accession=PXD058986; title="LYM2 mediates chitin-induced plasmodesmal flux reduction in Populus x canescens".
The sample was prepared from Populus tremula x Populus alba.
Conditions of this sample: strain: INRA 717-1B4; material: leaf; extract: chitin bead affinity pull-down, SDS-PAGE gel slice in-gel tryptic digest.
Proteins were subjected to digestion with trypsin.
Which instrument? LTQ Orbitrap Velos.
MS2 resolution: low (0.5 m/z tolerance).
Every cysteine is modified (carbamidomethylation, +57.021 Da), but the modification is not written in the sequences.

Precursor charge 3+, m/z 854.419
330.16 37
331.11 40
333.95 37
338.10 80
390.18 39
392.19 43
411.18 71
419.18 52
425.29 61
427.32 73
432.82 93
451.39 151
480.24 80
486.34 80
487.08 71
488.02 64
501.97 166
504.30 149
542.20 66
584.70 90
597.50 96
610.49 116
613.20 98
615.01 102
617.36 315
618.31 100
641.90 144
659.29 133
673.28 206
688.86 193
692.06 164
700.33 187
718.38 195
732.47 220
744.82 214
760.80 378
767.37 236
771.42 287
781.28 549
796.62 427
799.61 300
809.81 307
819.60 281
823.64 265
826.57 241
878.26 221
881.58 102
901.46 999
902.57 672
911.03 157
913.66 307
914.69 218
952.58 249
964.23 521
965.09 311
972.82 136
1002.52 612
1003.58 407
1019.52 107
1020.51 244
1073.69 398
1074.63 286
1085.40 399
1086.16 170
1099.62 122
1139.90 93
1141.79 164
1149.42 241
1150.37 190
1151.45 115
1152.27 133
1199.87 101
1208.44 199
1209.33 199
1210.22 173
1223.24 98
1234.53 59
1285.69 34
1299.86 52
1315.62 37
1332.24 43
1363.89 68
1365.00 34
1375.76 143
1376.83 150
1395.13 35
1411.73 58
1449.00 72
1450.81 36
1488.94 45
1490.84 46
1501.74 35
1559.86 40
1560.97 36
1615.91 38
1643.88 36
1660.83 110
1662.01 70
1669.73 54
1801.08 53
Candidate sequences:
1. FVQEITAYFM[+15.9949]ELATPNTEEAIK, 0.99
Calculated mass: 2560.2407 Da
Explained intensity: 48%
Backbone bonds with an ion: 12 of 21
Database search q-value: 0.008
Residues whose order the peaks leave open: F1-E4, A7-Y8, P15-E19, A20-I21
Fragment ions:
  331.11 y3
  451.39 y8++
  486.34 b4-H2O
  501.97 y9++
  504.30 b4
  617.36 b5
  618.31 b5 M+1
  673.28 y6-NH3
  700.33 b6-H2O
  718.38 b6
  744.82 b12++
  771.42 b7-H2O or b13-H2O++
  796.62 y14-H2O++
  901.46 y8
  902.57 y8 M+1
  913.66 y16-H2O++
  952.58 b8
  964.23 y17-H2O++
  1002.52 y9
  1003.58 y9 M+1
  1020.51 y18-H2O++
  1073.69 y10
  1074.63 y10 M+1
  1099.62 b9
  1208.44 b21++
  1315.62 y12
  1375.76 b11
  1376.83 b11 M+1
  1559.86 b13
  1560.97 b13 M+1
  1643.88 b14-NH3
  1660.83 b14
  1662.01 b14 M+1